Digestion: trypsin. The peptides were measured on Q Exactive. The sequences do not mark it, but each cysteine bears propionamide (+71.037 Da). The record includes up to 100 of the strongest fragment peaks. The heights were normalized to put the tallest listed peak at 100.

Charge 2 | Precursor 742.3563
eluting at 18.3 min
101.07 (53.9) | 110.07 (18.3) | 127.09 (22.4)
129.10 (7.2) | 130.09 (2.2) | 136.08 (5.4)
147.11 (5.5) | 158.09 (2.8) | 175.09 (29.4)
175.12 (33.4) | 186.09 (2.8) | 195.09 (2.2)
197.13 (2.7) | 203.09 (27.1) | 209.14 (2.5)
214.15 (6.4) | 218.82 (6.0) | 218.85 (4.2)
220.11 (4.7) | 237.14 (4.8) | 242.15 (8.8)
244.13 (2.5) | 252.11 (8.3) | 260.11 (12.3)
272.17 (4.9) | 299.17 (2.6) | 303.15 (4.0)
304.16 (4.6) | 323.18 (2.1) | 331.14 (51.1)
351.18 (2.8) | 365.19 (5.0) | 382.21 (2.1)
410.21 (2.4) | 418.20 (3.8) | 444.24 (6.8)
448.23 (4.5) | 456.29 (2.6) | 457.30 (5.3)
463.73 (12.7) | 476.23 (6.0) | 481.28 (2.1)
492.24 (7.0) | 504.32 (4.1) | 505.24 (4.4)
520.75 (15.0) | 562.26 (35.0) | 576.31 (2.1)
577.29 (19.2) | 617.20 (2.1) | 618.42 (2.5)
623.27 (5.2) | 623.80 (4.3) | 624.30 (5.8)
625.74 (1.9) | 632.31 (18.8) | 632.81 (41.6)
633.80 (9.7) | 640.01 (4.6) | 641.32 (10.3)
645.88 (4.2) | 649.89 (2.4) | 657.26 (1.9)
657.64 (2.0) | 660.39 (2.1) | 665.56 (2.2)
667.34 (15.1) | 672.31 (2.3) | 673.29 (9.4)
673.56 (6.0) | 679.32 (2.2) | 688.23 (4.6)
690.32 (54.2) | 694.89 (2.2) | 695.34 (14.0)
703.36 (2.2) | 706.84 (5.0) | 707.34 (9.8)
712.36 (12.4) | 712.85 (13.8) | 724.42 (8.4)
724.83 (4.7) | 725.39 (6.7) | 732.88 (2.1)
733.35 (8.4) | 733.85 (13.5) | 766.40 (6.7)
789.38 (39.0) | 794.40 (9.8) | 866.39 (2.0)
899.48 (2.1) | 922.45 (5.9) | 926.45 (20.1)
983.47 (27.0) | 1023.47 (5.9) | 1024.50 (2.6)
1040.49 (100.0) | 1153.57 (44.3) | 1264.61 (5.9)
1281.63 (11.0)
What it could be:
1. AMQLGGHVQGSNER, 99%
Chemical formula: C59H98N22O21S; Theoretical neutral mass: 1482.6998 Da; Precursor mass error: -1.2 ppm; Intensity explained: 77%; Backbone bonds with an ion: 13 of 13; Order not fixed by the main ion series: none
Marked peaks: {"101.07": "immonium Q", "110.07": "immonium H", "158.09": "y1-17", "175.09": "a2", "175.12": "y1", "186.09": "QG internal", "195.09": "GH internal", "203.09": "b2", "209.14": "HV-28 internal", "214.15": "QL-28 internal", "237.14": "HV internal", "242.15": "QL internal", "252.11": "GGH internal", "260.11": "MQ internal", "299.17": "QLG internal", "303.15": "a3", "304.16": "y2", "331.14": "b3", "351.18": "GGHV internal", "365.19": "HVQ internal", "418.20": "y3", "463.73": "y8^2", "492.24": "y9^2", "505.24": "y4", "520.75": "y10^2", "562.26": "y5", "577.29": "y11^2", "632.31": "y12-18^2", "632.81": "y12-17^2", "641.32": "y12^2", "672.31": "y6-18", "673.29": "y6-17", "690.32": "y6", "695.34": "b7", "706.84": "y13^2", "733.35": "parent-18^2", "733.85": "parent-17^2", "766.40": "a8", "789.38": "y7", "794.40": "b8", "922.45": "b9", "926.45": "y8", "983.47": "y9", "1023.47": "y10-17", "1040.49": "y10", "1153.57": "y11", "1264.61": "y12-17", "1281.63": "y12"}